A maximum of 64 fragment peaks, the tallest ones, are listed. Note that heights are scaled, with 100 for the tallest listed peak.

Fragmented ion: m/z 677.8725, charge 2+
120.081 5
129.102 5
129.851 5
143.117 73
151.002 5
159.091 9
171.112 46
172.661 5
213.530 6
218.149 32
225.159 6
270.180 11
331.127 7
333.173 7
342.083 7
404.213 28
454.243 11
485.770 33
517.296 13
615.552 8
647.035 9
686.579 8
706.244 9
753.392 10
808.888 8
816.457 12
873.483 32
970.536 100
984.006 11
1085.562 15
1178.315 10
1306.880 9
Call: GLVDPGWLIADAK
Posterior probability: 99%
Modified residues: none
Molecular formula: C63H99N15O18
Backbone bonds with an ion: 9 of 12
Measured neutral mass: 1353.730 Da
Order not fixed by the main ion series: G1-L2, W7-L8, A12-K13
Fragment ions: 129.102 [y1-H2O], 143.117 [a2], 159.091 [imm. W], 171.112 [b2], 218.149 [y2], 270.180 [b3], 333.173 [y3], 404.213 [y4], 454.243 [internal PGWL], 485.770 [y9++], 517.296 [y5], 816.457 [y7], 873.483 [y8], 970.536 [y9], 1085.562 [y10]

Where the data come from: The biological material was derived from Candidatus Thiodictyon syntrophicum str. Cad16. Sample details: strain: Cad16T; genome: GCA_002813775.1; material: cells from in situ dialysis bag culture; medium: autotrophic Pfennig's medium II; setting: Lake Cadagno chemocline, in situ. Enzyme used for proteolysis: trypsin. The mass spectrometer used was Q Exactive, with HCD as the fragmentation method.